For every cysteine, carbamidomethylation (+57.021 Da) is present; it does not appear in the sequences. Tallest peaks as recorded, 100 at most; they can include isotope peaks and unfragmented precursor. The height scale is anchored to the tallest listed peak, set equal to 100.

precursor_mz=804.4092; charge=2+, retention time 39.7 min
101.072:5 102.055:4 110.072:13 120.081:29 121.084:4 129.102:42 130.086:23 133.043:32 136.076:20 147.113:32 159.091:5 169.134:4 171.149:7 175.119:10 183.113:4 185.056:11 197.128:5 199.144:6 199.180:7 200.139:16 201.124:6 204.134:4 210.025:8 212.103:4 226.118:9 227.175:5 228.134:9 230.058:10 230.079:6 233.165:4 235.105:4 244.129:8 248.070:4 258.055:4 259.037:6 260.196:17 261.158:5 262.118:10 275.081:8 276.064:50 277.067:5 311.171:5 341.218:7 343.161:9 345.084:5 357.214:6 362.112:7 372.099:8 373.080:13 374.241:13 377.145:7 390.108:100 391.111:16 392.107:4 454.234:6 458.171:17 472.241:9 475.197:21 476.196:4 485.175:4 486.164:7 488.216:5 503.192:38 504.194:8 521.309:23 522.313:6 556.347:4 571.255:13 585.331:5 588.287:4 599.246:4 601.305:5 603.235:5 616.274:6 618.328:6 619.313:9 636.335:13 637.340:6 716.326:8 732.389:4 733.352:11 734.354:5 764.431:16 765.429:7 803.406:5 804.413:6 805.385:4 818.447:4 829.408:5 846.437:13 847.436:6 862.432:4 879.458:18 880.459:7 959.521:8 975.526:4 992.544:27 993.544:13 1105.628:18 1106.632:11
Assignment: CDNLLLDKDFNIK [0.99]
Modified residues: only the fixed ones
Calculated mass: 1606.8025 Da
Mass error: +0.8 ppm
Cleavages seen: 11 of 12
Species: Homo sapiens
Observed mass: 1606.804 Da
Order not shown by the fragments: C1-D2
Peak annotations: 120.081 is imm. F, 121.084 is imm. F isotope, 129.102 is y1-H2O, 130.086 is y1-NH3, 133.043 is a1, 147.113 is y1, 199.180 is int. LL-CO, 200.139 is int. NL-CO, 227.175 is int. LL, 228.134 is int. NL, 230.079 is int. DN, 244.129 is int. DK, 248.070 is a2, 258.055 is b2-H2O, 260.196 is y2, 262.118 is int. FN, 276.064 is b2, 277.067 is b2 isotope, 341.218 is int. NLL, 343.161 is int. DNL, 357.214 is y3-NH3, 362.112 is a3, 372.099 is b3-H2O, 373.080 is b3-NH3, 374.241 is y3, 377.145 is int. DFN, 390.108 is b3, 391.111 is b3 isotope, 472.241 is int. LDKD, 475.197 is a4, 476.196 is a4 isotope, 486.164 is b4-NH3, 503.192 is b4, 504.194 is b4 isotope, 521.309 is y4, 522.313 is y4 isotope, 599.246 is b5-NH3, 616.274 is b5, 618.328 is y5-H2O, 619.313 is y5-NH3, 636.335 is y5, 637.340 is y5 isotope, 764.431 is y6, 765.429 is y6 isotope, 804.413 is parent 2+, 862.432 is y7-NH3, 879.458 is y7, 880.459 is y7 isotope, 992.544 is y8, 993.544 is y8 isotope, 1105.628 is y9, 1106.632 is y9 isotope

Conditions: This sample is of Homo sapiens origin. Part of the Human Proteome Project chromosome-centric effort to find missing proteins in ejaculated human spermatozoa. Sperm proteins were fractionated and analysed by shotgun LC-MS/MS, with candidate missing proteins validated by targeted LC-SRM and antibody-based methods. The sample: material: ejaculated spermatozoa. The protease used was trypsin. Fragmentation was carried out by HCD.